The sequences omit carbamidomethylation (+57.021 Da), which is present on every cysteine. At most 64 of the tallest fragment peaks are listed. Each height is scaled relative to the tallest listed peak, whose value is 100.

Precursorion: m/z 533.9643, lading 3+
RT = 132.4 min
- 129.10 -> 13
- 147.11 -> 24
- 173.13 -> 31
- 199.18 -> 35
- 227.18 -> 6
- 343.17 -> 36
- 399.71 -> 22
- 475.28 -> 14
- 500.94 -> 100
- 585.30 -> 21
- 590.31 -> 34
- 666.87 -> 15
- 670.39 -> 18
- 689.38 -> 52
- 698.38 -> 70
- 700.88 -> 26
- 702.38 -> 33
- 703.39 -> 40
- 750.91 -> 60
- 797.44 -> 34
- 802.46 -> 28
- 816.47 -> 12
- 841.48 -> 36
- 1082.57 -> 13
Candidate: VPAHLHELLDASGLK, 99%
Mods: none; Precursor error: -4.4 ppm; Explained intensity: 46%; Neutral mass: 1598.871 Da
Identified fragments: 500.94 [y14(3+)], 750.91 [y14(2+)], 703.39 [y7], 590.31 [y6], 702.38 [y13(2+)], 147.11 [y1], 666.87 [y12(2+)], 475.28 [y5], 1082.57 [y10], 129.10 [y1-H2O], 816.47 [y8]

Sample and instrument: The sample was taken from Pseudomonas putida KT2440. Recorded for this sample: strain: PaW85 (KT2440 isogenic); material: whole cells; genotype: wild type; medium: M9 glucose + casamino acids; time: mid-log phase. Proteolysis: trypsin. Recorded on LTQ Orbitrap XL.